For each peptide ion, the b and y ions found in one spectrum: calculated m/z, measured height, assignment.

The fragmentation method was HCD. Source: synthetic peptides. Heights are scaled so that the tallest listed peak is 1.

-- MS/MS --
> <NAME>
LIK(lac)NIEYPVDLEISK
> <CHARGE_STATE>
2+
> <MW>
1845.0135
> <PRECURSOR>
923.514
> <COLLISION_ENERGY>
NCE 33
          mz     Relative   assignment
      147.11        0.124           y1
      227.18        0.170           b2
      234.14        0.164           y2
      347.23        0.162           y3
      427.29        0.418           b3
      476.27        0.204           y4
      541.33        0.236           b4
      589.36        0.323           y5
      653.35        0.034        y11^2
      654.42        0.078           b5
      704.38        0.253           y6
      803.45        0.030           y7
      900.50        1.000           y8
     1063.57        0.514           y9
     1192.61        0.429          y10
     1305.69        0.140          y11
     1419.74        0.244          y12
     1619.85        0.040          y13

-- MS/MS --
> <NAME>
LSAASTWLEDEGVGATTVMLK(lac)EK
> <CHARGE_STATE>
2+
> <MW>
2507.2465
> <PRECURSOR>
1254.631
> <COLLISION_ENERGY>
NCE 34
          mz     Relative   assignment
      147.11        0.190           y1
      201.12        0.126           b2
      272.16        0.181           b3
      276.16        0.170           y2
      343.20        0.159           b4
      476.27        0.650           y3
      589.36        0.457           y4
      720.40        0.804           y5
      819.46        0.191           y6
      920.51        0.225           y7
     1021.56        0.202           y8
     1149.62        1.000          y10
     1248.69        0.219          y11
     1305.71        0.431          y12
     1434.75        0.171          y13
     1549.78        0.308          y14
     1678.82        0.320          y15
     1791.90        0.173          y16

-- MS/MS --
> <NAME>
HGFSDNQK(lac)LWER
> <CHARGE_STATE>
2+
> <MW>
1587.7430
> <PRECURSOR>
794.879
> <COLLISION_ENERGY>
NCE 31
          mz     Relative   assignment
      175.12        0.741           y1
      195.09        1.000           b2
      304.16        0.178           y2
      342.16        0.293           b3
      429.19        0.052           b4
      466.25        0.018         y6^2
      490.24        0.178           y3
      493.72        0.026         b8^2
      544.22        0.123           b5
      580.79        0.005         y8^2
      603.32        0.080           y4
      643.30        0.055        b10^2
      658.26        0.098           b6
      786.32        0.037           b7
      803.44        0.206           y5
      931.50        0.037           y6
      986.43        0.083           b8
     1045.54        0.261           y7
     1099.52        0.067           b9
     1160.57        0.099           y8
     1247.60        0.347           y9
     1285.60        0.034          b10
     1394.67        0.278          y10
     1414.64        0.024          b11
     1451.69        0.479          y11